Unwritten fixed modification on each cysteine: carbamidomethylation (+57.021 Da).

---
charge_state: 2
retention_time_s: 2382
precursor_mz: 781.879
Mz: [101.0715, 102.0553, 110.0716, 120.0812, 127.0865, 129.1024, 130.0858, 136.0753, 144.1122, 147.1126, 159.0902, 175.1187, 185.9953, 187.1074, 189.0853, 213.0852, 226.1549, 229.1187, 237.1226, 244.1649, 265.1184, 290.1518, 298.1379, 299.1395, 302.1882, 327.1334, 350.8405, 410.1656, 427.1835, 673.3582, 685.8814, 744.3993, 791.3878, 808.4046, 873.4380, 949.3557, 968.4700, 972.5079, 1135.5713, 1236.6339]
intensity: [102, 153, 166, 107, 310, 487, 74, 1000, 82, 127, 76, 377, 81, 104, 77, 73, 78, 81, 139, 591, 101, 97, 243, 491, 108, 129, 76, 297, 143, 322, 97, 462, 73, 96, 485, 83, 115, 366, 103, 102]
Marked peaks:
m/z 101.0715: imm Q
m/z 102.0553: imm E
m/z 136.0753: imm Y
m/z 175.1187: y1
m/z 229.1187: internal VE
m/z 237.1226: internal YT-CO
m/z 265.1184: internal YT
m/z 298.1379: internal EAP
m/z 299.1395: a2
m/z 327.1334: b2
m/z 410.1656: b3-H2O
m/z 673.3582: y6
m/z 744.3993: y7
m/z 873.4380: y8
m/z 972.5079: y9
m/z 1135.5713: y10
Interpretation: YYTYVEAPVQSSR, probability 99%
Mods: none | Formula: C71H103N17O23 | Share of listed intensity explained: 59% | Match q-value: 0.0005 | Source protein: Uncharacterized protein (PTTT1_LOCUS46455, A0A8J9T529) | Protein positions: 76-88 | Species: Phaeodactylum tricornutum | Precursor neutral mass: 1561.743 Da

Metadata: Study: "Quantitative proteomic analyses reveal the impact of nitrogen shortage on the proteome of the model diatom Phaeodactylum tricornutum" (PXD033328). Derived from Phaeodactylum tricornutum. Recorded for this sample: strain: Pt1 CCMP2561; material: cells; time: 7 days. The proteins were cleaved with trypsin. Instrument: Q Exactive HF (fragmentation by HCD).